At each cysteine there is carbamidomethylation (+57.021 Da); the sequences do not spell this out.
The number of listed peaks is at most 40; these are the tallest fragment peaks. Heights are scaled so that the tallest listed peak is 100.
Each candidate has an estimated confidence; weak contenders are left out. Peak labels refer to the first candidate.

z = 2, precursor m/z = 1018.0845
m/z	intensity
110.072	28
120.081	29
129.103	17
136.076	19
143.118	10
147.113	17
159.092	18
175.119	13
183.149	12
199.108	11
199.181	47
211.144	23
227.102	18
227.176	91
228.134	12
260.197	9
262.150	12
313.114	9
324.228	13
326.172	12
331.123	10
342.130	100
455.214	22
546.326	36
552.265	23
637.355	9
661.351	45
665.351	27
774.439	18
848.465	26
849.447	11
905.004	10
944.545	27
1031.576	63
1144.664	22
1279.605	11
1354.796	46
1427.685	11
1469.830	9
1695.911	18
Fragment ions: 147.113 -> y1; 260.197 -> y2; 546.326 -> y5; 661.351 -> y6; 774.439 -> y7; 944.545 -> y9; 1031.576 -> y10; 1144.664 -> y11; 1354.796 -> y13; 1469.830 -> y14; 1695.911 -> y16; 848.465 -> y16 2+; 905.004 -> y17 2+; 227.176 -> b2; 129.103 -> y1-H2O; 199.181 -> a2; 183.149 -> int LP-CO; 199.108 -> int PE-CO; 211.144 -> int LP; 227.102 -> int PE; 313.114 -> int N(+0.98)SQ-H2O; 324.228 -> int LLP; 326.172 -> int DPL; 331.123 -> int N(+0.98)SQ; 342.130 -> int PED; 455.214 -> int LPED; 552.265 -> int PEDPL; 665.351 -> int PEDPLI
Assignment: LLLPEDPLISGLLN(+0.98)SQALK (prob. 0.99)
Chemical formula: C93H159N21O29
Calculated mass: 2034.1613 Da
Source protein: Fatty acid synthase (Fasn, P19096)
Protein positions: 1202-1220
Protein's organism: Mus musculus
Neutral mass: 2034.154 Da
Stretches of unproven order: P4-E5, P7-L8, G11-L12, S15-A17

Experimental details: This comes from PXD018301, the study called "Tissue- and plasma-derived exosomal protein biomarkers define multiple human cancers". The study covers Homo sapiens and Mus musculus. Exosomes from conditioned media were isolated by sequential centrifugation and 100,000 xg ultracentrifugation; proteins were reduced, alkylated, and digested with LysC/trypsin, desalted on C18, and analysed by nano-LC-MS/MS on Q Exactive instruments. Conditions of this sample: strain: 4T1 (breast cancer cell line); material: exosomes from cell culture supernatant; extract: sequential ultracentrifugation, tryptic digest. The enzyme used for digestion was trypsin. Ions fragmented via HCD.